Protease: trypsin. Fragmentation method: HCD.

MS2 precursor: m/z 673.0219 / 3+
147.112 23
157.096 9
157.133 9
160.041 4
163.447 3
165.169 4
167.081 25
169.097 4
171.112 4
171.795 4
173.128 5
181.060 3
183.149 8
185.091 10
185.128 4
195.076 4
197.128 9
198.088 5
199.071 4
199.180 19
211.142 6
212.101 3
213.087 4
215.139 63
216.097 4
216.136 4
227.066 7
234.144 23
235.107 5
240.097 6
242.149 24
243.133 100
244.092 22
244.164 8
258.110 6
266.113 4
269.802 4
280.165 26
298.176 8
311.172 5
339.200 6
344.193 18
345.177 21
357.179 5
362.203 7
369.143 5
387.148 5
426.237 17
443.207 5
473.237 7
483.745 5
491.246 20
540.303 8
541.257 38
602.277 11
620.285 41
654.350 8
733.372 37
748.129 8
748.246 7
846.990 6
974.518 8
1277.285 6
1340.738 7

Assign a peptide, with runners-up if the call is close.
LELPSLQDFGALLEEQSK, near certain

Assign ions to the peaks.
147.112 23 y1
157.096 9 internal PS-28
157.133 9 internal AL-28
160.041 4 ?
163.447 3 ?
165.169 4 ?
167.081 25 internal PS-18
169.097 4 ?
171.112 4 ?
171.795 4 ?
173.128 5 ?
181.060 3 ?
183.149 8 internal LP-28
185.091 10 internal PS
185.128 4 internal AL
195.076 4 ?
197.128 9 ?
198.088 5 internal QS-18
199.071 4 ?
199.180 19 ?
211.142 6 internal LP
212.101 3 ?
213.087 4 ?
215.139 63 a2
216.097 4 internal QS
216.136 4 y2-18
227.066 7 ?
234.144 23 y2
235.107 5 ?
240.097 6 internal EQ-18
242.149 24 internal LQ
243.133 100 b2
244.092 22 internal QD
244.164 8 ?
258.110 6 internal EQ
266.113 4 ?
269.802 4 ?
280.165 26 internal LPS-18
298.176 8 internal LPS
311.172 5 ?
339.200 6 ?
344.193 18 y3-18
345.177 21 y3-17
357.179 5 ?
362.203 7 y3
369.143 5 internal EEQ-18
387.148 5 internal EEQ
426.237 17 internal PSLQ
443.207 5 ?
473.237 7 y4-18
483.745 5 ?
491.246 20 y4
540.303 8 b5
541.257 38 internal PSLQD
602.277 11 y5-18
620.285 41 y5
654.350 8 ?
733.372 37 y6
748.129 8 ?
748.246 7 ?
846.990 6 ?
974.518 8 y9
1277.285 6 ?
1340.738 7 ?